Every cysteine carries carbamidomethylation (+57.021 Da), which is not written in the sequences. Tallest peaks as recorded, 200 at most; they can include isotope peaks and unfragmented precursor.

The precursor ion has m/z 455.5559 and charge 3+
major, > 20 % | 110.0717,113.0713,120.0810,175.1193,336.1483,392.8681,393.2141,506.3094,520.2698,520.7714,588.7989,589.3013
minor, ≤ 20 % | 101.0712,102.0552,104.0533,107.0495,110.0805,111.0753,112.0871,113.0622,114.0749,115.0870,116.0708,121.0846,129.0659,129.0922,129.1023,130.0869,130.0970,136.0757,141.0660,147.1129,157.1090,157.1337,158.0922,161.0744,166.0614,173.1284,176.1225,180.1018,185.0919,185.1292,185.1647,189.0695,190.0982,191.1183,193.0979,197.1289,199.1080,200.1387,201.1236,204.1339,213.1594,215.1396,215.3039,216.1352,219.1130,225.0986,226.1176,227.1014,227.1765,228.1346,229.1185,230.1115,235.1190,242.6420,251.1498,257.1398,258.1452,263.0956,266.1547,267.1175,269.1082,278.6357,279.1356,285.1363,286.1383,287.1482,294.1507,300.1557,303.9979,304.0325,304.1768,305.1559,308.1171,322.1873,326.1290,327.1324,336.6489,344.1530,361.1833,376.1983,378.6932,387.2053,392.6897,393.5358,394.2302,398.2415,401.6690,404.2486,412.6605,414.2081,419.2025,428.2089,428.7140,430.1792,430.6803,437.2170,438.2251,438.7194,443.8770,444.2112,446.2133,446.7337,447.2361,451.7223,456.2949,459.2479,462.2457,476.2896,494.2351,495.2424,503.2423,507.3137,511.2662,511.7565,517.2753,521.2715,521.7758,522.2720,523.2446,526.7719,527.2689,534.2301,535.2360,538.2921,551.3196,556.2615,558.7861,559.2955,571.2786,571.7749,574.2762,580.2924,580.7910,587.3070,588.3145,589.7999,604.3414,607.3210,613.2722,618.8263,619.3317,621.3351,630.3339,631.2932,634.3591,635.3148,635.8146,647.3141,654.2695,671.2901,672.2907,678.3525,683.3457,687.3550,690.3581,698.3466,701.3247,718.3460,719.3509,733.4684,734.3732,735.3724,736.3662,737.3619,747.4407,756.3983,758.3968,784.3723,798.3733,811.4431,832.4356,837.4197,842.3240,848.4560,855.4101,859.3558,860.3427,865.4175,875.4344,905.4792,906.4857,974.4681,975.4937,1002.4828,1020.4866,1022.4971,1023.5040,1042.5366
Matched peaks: 175.1193 is y1 +R | 322.1873 is y2 +F | 506.3094 is y4 +IA | 621.3351 is y5 +D | 736.3662 is y6 +D | 446.7337 is y7++ +R | 520.2698 is y8++ +F | 588.7989 is y9++ +H | 392.8681 is y9+++ | 189.0695 is b2 +GM | 326.1290 is b3 +H | 859.3558 is b7 | 430.1792 is b7++ | 157.1090 is y1-H2O | 158.0922 is y1-NH3 | 304.1768 is y2-H2O | 376.1983 is y3-NH3 | 718.3460 is y6-H2O | 875.4344 is y7-NH3 | 438.2251 is y7-NH3++ | 1022.4971 is y8-NH3 | 511.2662 is y8-H2O++ | 511.7565 is y8-NH3++ | 580.2924 is y9-NH3++ | 308.1171 is b3-H2O | 842.3240 is b7-NH3 | 161.0744 is a2 | 157.1337 is internal IA-CO | 185.1292 is internal IA | 191.1183 is internal AF-CO | 201.1236 is internal DI-CO | 219.1130 is internal AF | 229.1185 is internal DI | 257.1398 is internal HF-CO | 269.1082 is internal MH | 285.1363 is internal HF | 300.1557 is internal DIA | 419.2025 is internal FRD | 534.2301 is internal FRDD | 556.2615 is internal HFRD | 104.0533 is immonium M | 110.0717 is immonium H | 112.0871 is immonium R-NH3 | 120.0810 is immonium F | 111.0753 is immonium H isotope | 121.0846 is immonium F isotope | 176.1225 is y1 isotope | 258.1452 is internal HF-CO isotope | 286.1383 is internal HF isotope | 430.6803 is b7++ isotope | 447.2361 is y7++ isotope | 507.3137 is y4 isotope | 520.7714 is y8++ isotope | 521.2715 is y8++ 2nd isotope | 521.7758 is y8++ 3rd isotope | 535.2360 is internal FRDD isotope | 580.7910 is y9-NH3++ isotope | 589.3013 is y9++ isotope | 589.7999 is y9++ 2nd isotope | 719.3509 is y6-H2O isotope | 1023.5040 is y8-NH3 isotope
Likeliest peptide: GMHFRDDIAFR
Match confidence: firm
Other candidates: -
Mods: none
Elemental formula: C60H89N19O16S
Error: +0.2 ppm
Intensity explained: 54%
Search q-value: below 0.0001
Order not fixed by the main ion series: G1-M2, I8-A9

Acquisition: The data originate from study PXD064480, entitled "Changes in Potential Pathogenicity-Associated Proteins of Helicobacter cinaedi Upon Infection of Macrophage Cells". Sample organism: Helicobacter cinaedi CCUG 18818 = ATCC BAA-847. Sample details: strain: ATCC BAA-847. The digest was prepared with trypsin. The measurements were made on Q Exactive HF.